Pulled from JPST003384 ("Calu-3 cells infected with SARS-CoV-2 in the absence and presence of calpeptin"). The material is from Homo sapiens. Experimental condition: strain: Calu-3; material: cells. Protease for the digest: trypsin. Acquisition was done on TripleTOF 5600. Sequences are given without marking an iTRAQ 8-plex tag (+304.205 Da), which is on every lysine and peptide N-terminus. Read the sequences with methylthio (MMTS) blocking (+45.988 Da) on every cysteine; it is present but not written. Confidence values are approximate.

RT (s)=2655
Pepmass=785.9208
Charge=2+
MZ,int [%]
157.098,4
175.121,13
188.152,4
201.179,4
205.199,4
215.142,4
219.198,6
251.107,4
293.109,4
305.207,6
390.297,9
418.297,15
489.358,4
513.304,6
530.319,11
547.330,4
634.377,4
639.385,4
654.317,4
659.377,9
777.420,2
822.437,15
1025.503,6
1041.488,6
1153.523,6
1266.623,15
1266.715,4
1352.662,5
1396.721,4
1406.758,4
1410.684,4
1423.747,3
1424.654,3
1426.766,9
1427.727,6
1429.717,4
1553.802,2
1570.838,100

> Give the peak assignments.
y1 at 175.121; y5 at 659.377; y6 at 822.437; y9 at 1153.523; b1 at 418.297; b2 at 547.330; b3 at 634.377; b6 at 1041.488; b9 at 1396.721; y4-NH3 at 513.304; a1 at 390.297; p at 1570.838

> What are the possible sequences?
LESDYEILER
Certainty: secure, 99%
Competing matches: none close

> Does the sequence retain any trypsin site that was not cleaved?
The peptide contains none.

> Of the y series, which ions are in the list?
y1, y5, y6 and y9.

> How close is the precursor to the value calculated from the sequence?
The m/z calculates to 785.9169, so the error is +4.9 ppm.